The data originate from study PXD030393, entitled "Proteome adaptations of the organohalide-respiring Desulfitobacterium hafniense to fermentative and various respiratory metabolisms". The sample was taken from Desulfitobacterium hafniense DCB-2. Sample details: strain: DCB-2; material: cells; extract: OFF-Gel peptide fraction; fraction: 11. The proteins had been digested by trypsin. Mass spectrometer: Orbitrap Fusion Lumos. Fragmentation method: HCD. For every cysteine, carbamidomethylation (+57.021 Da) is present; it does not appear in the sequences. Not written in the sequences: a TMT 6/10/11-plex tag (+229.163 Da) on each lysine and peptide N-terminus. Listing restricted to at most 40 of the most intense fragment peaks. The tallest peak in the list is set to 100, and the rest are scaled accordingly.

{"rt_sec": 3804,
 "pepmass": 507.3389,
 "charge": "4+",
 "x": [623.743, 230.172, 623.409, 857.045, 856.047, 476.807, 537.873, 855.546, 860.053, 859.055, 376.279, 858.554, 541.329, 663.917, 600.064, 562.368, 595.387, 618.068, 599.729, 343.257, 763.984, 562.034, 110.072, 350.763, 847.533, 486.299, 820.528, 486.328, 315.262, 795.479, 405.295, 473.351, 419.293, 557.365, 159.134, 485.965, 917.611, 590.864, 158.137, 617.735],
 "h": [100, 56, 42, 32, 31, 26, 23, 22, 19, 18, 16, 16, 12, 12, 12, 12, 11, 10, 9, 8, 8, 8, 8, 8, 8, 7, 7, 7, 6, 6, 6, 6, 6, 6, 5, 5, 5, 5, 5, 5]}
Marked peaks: y_1 +K (376.279), y_4++ +VLK (473.351), y_5++ +E (537.873), y_6++ +D (595.387), y_7++ +H (663.917), y_8+++ +K (562.034), b_1 +I (343.257), b_2++ +K (350.763), b_3++ +H (419.293), b_4++ +D (476.807), b_5++ +E (541.329), b_6++ +V (590.864), a_1 (315.262), imm H (110.072), intact tag (230.172), y_8+++ 13C (562.368)
Proposed peptides:
- IKHDEVLKK [0.99]
Elemental formula: C82[13C]16H168N18[15N]4O22; Calculated monoisotopic mass: 2025.3122 Da; Error: +7.1 ppm; Share of listed intensity explained: 36%; Bond coverage: 7 of 8; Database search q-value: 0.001; Measured neutral mass: 2025.326 Da; Residues whose order the peaks leave open: L7-K8